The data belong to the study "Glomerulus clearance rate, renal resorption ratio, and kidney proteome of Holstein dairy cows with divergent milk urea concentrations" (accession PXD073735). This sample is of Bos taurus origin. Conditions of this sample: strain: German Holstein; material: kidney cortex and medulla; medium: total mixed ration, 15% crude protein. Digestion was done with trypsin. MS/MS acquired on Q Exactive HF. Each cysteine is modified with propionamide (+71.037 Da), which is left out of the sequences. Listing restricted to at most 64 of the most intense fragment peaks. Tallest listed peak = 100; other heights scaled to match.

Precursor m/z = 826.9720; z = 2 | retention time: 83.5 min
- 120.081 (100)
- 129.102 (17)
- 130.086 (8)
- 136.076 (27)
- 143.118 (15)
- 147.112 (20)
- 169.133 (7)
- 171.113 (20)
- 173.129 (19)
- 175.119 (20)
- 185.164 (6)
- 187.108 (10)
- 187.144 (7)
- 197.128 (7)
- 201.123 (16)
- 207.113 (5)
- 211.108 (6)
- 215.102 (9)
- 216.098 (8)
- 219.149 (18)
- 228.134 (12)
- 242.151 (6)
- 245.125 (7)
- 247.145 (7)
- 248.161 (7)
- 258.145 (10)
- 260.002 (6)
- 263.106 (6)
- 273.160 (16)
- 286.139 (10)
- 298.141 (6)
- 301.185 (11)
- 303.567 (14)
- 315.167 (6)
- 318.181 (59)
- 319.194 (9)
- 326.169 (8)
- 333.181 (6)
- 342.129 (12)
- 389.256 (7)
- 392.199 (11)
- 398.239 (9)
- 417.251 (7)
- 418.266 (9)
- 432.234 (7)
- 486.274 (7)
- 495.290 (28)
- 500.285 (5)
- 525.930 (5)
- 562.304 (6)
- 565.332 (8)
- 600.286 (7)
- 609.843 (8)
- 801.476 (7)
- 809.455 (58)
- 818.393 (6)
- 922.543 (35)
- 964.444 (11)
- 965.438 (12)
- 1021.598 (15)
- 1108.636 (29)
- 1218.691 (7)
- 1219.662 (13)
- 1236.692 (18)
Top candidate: GIFVQSVLPFFVATK [confident]
Mods: none | Monoisotopic mass: 1651.9338 Da | Error: -2.6 ppm | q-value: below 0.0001 | Measured neutral mass: 1651.929 Da | Residues the ladder does not order: G1-I2, P9-F10
Explained peaks: 120.081 [Imm-F], 318.181 [b3], 809.455 [y7], 922.543 [y8], 1108.636 [y10], 147.112 [y1], 171.113 [b2], 219.149 [internal-FV-CO], 1236.692 [y11], 129.102 [y1-H2O], 1021.598 [y9], 143.118 [a2], 1219.662 [y11-NH3], 228.134 [internal-VQ], 392.199 [internal-PFF], 301.185 [y3-H2O], 187.108 [internal-SV], 319.194 [y3], 418.266 [y4], 609.843 [y11-H2O^2+], 216.098 [internal-QS], 130.086 [y1-NH3], 565.332 [y5], 417.251 [b4], 389.256 [a4], 247.145 [internal-FV], 248.161 [y2], 1218.691 [y11-H2O], 315.167 [internal-VQS], 562.304 [internal-PFFVA]